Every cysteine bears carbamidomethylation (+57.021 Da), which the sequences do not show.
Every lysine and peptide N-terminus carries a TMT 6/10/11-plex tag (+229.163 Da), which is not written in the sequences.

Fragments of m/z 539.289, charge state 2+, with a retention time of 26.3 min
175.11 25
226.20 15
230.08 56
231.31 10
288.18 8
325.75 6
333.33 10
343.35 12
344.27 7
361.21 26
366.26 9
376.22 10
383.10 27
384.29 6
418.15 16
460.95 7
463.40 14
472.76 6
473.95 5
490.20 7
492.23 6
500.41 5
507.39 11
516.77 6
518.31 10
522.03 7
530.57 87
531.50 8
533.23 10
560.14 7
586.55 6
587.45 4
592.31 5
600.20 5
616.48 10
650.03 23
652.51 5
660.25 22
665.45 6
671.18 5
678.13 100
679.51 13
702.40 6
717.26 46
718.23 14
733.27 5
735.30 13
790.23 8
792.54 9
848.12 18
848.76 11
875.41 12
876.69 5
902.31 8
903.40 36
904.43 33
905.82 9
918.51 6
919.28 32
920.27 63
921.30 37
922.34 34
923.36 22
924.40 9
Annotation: y1+ +R 175.11, y5+ 660.25, y6+ +G 717.26, b1+ +M 361.21, b2+ +G 418.15, b4+ +PY 678.13, b6+ +PQ 903.40, y3-NH3+ 383.10, a6+ 875.41, p-H2O++ 530.57, y3-NH3+ iso1 384.29, y6+ iso1 718.23
Best hit: MGPYPQR
Confidence in the match: 60%
Alternative assignments: other (confidence 40%)

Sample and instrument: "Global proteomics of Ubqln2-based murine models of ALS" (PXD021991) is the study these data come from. The study covers Homo sapiens and Mus musculus. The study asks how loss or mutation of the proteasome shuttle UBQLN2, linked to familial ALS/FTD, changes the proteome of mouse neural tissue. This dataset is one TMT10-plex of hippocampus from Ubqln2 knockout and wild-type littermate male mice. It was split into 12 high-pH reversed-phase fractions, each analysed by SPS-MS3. Recorded for this sample: material: hippocampus; tmt channels: Ubqln2 knockout and wild type littermates mixed; method: TMT10-plex SPS-MS3, Orbitrap Fusion; fraction: 6. The peptides result from digestion with trypsin. Fragmentation was done with CID. MS2 resolution: low (0.5 m/z tolerance).